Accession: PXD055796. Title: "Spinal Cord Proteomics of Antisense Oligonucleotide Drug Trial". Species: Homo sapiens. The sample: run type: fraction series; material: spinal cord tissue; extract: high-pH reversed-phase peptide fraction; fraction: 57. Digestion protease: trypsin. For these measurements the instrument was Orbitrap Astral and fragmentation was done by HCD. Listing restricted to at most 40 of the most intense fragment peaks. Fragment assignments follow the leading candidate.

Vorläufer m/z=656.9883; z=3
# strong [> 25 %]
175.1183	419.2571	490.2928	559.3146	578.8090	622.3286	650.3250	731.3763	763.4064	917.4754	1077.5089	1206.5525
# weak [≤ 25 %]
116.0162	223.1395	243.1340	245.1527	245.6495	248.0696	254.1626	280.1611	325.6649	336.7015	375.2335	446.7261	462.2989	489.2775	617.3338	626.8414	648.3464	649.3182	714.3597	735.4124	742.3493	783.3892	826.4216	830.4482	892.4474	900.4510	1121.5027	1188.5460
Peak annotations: 175.1183: y1, 243.1340: internal IE, 248.0696: internal C(cam)S, 375.2335: y3, 419.2571: b1, 462.2989: a2, 489.2775: y4, 490.2928: b2, 617.3338: y5, 622.3286: a3, 650.3250: b3, 731.3763: y6, 735.4124: a4, 763.4064: b4, 830.4482: y7, 892.4474: b5, 900.4510: y8-NH3, 917.4754: y8, 1077.5089: y9, 1121.5027: b7-H2O, 1188.5460: y10-H2O, 1206.5525: y10
Suggested sequence: (tmtpro)-NAC(cam)IEC(cam)SVNQNSIR
Confidence: 99%
Not ruled out: -
PTMs: a TMTpro tag on the N-terminus, carbamidomethylation on C3 and carbamidomethylation on C6
Formula: C72[13C]7H134N24[15N]2O28S2
Cleavages seen: 12 of 13
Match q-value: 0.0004
Protein match: Ataxin-10 (ATXN10, Q9UBB4)
Order taken from the database: S12-I13